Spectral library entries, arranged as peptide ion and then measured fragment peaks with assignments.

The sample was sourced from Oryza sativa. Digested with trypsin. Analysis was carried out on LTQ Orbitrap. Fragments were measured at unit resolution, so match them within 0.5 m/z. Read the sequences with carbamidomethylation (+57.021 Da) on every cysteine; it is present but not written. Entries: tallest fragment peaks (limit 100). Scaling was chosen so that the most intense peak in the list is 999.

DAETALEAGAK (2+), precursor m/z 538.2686
159.2	15	?
187.0	36	b2
203.1	14	?
231.1	78	?
275.2	25	y3
283.1	11	?
314.1	14	?
316.2	35	b3
332.2	34	?
346.3	63	y4
399.1	14	?
413.3	52	?
414.3	22	?
416.6	12	?
417.3	52	b4
431.3	29	?
436.2	30	?
445.3	47	y9++
452.3	11	?
469.7	31	?
470.4	75	?
471.6	13	?
474.3	87	?
475.3	139	y5
488.0	147	b5
505.0	15	?
507.3	13	?
520.2	67	?
520.9	33	?
528.3	37	?
529.1	999	p-H2O++
529.9	18	?
565.2	13	?
583.1	58	b6-H2O
587.3	29	?
588.3	288	y6
601.1	107	b6
602.3	16	b6 M+1
644.3	137	?
645.5	51	?
659.4	122	y7
712.3	12	?
730.2	45	b7
743.4	52	y8-NH3
744.5	21	y8-NH3 M+1
757.5	15	?
758.6	11	?
759.8	32	?
760.5	210	y8
783.3	13	?
800.5	11	?
801.3	26	b8
844.3	167	?
845.3	117	?
858.2	24	b9
889.3	88	y9
929.1	53	?
Posterior probability: 99%

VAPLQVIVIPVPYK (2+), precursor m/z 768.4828
278.2	56	?
341.3	46	?
368.3	45	?
369.7	92	?
407.2	272	y3
408.3	40	?
468.0	46	?
481.7	91	?
484.4	47	?
492.3	81	b5-NH3
499.4	94	?
548.7	42	?
557.4	51	?
565.4	84	?
573.5	42	?
595.8	78	?
596.6	90	?
601.6	99	?
602.9	118	?
603.6	182	?
604.5	41	?
606.2	106	?
608.5	118	b6
614.5	61	?
648.5	49	?
650.2	39	?
650.9	40	?
653.4	148	?
654.2	69	?
664.5	41	?
671.0	136	?
673.2	55	?
683.5	579	y12++
687.4	225	?
688.4	52	?
693.5	999	?
694.3	304	?
704.4	52	b7-NH3
714.0	40	?
715.7	106	?
716.5	157	y6
717.8	46	?
721.3	79	b7
735.6	175	?
736.5	75	?
738.4	39	?
739.7	182	?
740.7	47	?
751.4	49	?
753.8	62	?
784.9	50	?
787.2	39	?
794.2	48	?
796.1	61	?
815.6	136	y7
820.3	249	b8
851.4	70	?
862.5	40	?
869.7	198	?
870.5	45	?
879.5	40	?
897.6	52	?
905.8	68	?
906.6	179	?
918.4	132	?
927.2	311	?
928.4	214	y8
933.4	260	b9
957.2	40	?
959.6	40	?
962.5	134	?
963.6	42	?
966.7	193	?
970.8	68	?
990.0	44	?
991.3	89	?
997.6	74	?
998.7	50	?
1004.4	51	?
1013.3	210	?
1023.3	62	?
1027.4	65	y9
1039.0	53	?
1039.8	44	?
1064.2	45	?
1069.8	82	?
1078.7	400	?
1079.8	108	?
1087.7	59	?
1100.7	39	?
1112.5	86	b11-NH3
1129.5	344	b11
1130.5	60	b11 M+1
1190.5	64	?
1192.2	40	?
1227.6	93	?
1228.6	67	?
1305.7	86	?
1306.6	49	?
1389.5	58	?
Posterior probability: 99%

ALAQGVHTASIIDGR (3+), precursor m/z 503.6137
157.0	31	?
175.2	110	y1
185.0	63	?
232.3	50	?
245.2	25	?
256.1	31	b3
281.2	28	?
285.2	65	?
286.2	84	?
288.3	164	?
302.3	22	?
319.2	57	?
342.2	27	?
347.1	93	y3
364.2	26	?
381.5	96	?
382.4	41	?
383.4	28	?
384.1	23	?
387.5	23	?
388.5	25	?
401.2	177	?
402.3	34	?
411.4	35	?
413.0	45	?
414.5	34	?
416.8	37	?
418.4	23	?
425.2	61	?
430.1	79	?
431.2	29	?
436.3	28	?
441.0	39	?
442.3	46	?
447.1	24	?
458.1	123	?
459.1	57	?
460.2	251	y4
468.7	69	?
469.8	44	?
472.9	23	?
475.1	270	?
476.2	65	?
477.0	51	?
480.1	33	?
485.3	431	y9++
486.1	255	?
490.0	20	?
491.4	132	?
492.4	47	?
493.9	372	?
494.7	39	?
516.1	80	?
525.1	87	?
525.9	27	?
530.3	369	?
531.4	137	?
534.8	28	?
540.0	41	?
554.2	50	?
563.4	110	y11++
569.1	42	?
573.2	55	?
581.6	101	?
587.2	41	?
595.8	150	?
603.7	25	?
604.3	94	?
605.3	52	?
606.5	34	?
618.5	88	y12-H2O++
623.7	30	?
627.3	100	y12++
630.3	30	?
639.5	42	?
653.8	369	y13-H2O++
660.4	118	y6
662.8	999	y13++
663.5	99	?
665.1	31	?
689.3	27	?
700.2	43	?
716.7	24	?
717.3	121	?
718.4	86	?
719.5	146	y14++
720.4	138	?
761.8	28	?
762.6	150	?
776.3	39	?
830.3	237	?
831.4	55	?
832.4	50	?
836.1	31	?
849.2	54	?
866.3	43	?
867.5	102	?
868.6	22	?
918.3	35	?
936.3	41	?
Posterior probability: 99%

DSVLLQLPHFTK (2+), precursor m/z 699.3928
248.2	28	y2
265.1	20	?
282.1	14	?
284.0	121	b3-H2O
285.0	16	?
300.2	13	?
302.0	133	b3
352.2	17	?
355.2	28	?
357.0	17	?
369.1	12	?
370.0	25	?
377.2	13	?
382.6	11	?
387.3	14	?
395.3	103	y3
396.4	27	y3 M+1
397.3	43	b4-H2O
398.3	13	b4-H2O M+1
413.2	14	?
415.1	144	b4
427.3	20	?
453.2	11	?
470.4	21	?
482.2	16	?
483.3	29	?
484.3	11	?
492.6	45	?
500.2	42	a5
501.4	14	?
508.1	20	?
509.3	17	?
510.2	77	b5-H2O
523.1	13	?
526.2	21	?
528.3	155	b5
529.4	20	b5 M+1
532.3	57	y4
533.5	17	?
541.1	13	?
549.0	207	y9++
549.9	10	?
593.0	11	?
598.5	80	y10++
605.5	13	?
611.3	69	y5-H2O
612.3	16	?
621.1	37	?
622.4	18	?
623.3	31	?
629.4	999	y5
630.3	206	y5 M+1
636.3	17	?
637.9	25	?
638.9	96	?
640.0	11	?
641.7	80	y11++
642.6	25	?
647.3	17	?
656.3	101	b6
657.2	11	b6 M+1
673.2	24	?
680.3	15	?
681.5	40	?
682.3	43	?
690.5	50	p-H2O++
724.4	66	y6-H2O
725.4	20	?
733.4	12	?
734.3	23	?
735.2	14	?
741.8	68	?
742.5	416	y6
743.6	108	y6 M+1
751.3	78	b7-H2O
752.3	66	?
769.3	214	b7
770.4	83	b7 M+1
834.5	12	?
835.4	14	?
843.6	13	?
852.4	88	y7-H2O
853.5	283	y7-NH3
854.6	65	y7-NH3 M+1
870.5	527	y7
871.5	162	y7 M+1
934.0	17	?
948.6	28	?
966.5	26	y8-NH3
983.5	491	y8
984.6	163	y8 M+1
1003.4	86	b9
1004.5	33	b9 M+1
1096.6	173	y9
1097.7	51	y9 M+1
1150.5	135	b10
1151.6	62	b10 M+1
1186.7	11	?
1251.6	68	b11
1252.6	46	b11 M+1
Posterior probability: 99%